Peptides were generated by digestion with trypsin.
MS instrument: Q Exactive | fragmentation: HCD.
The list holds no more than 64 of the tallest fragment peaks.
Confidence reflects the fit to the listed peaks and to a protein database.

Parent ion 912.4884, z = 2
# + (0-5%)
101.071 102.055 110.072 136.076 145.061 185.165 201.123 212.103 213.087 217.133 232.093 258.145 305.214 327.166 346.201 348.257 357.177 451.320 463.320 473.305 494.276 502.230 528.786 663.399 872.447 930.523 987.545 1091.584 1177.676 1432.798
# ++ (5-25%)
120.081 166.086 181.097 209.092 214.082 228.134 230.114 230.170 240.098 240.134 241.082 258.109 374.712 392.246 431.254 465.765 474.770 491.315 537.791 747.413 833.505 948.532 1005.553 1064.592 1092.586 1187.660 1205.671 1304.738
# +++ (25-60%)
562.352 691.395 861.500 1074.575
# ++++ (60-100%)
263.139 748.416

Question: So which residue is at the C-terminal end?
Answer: It is phenylalanine (F).

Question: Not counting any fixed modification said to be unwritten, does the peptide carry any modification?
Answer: Yes, namely a TMTpro tag on the N-terminus.

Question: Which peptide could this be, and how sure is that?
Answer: (+304.21)-SVAEGLSGSLVQEPF
Posterior probability: 0.99

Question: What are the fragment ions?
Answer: 101.071 (imm Q), 102.055 (imm E), 120.081 (imm F), 145.061 (SG internal), 166.086 (y1+), 201.123 (LS internal), 214.082 (SGS-H2O internal), 228.134 (VQ internal), 230.114 (QE-CO internal), 232.093 (SGS internal), 240.098 (QE-H2O internal), 240.134 (GLS-H2O internal), 258.109 (QE internal), 258.145 (GLS internal), 263.139 (y2+), 305.214 (tag ion), 357.177 (VQE internal), 392.246 (b1+), 463.320 (a2+), 473.305 (b2-H2O+), 491.315 (b2+), 502.230 (y4-H2O+), 562.352 (b3+), 663.399 (a4+), 691.395 (b4+), 748.416 (b5+), 833.505 (a6+), 861.500 (b6+), 930.523 (b7-H2O+), 948.532 (b7+), 987.545 (b8-H2O+), 1005.553 (b8+), 1064.592 (a9+), 1074.575 (b9-H2O+), 1092.586 (b9+), 1177.676 (a10+), 1187.660 (b10-H2O+), 1205.671 (b10+), 1304.738 (b11+), 1432.798 (b12+)

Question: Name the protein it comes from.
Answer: Targeting protein for Xklp2 (TPX2, Q9ULW0), residues 646 to 660.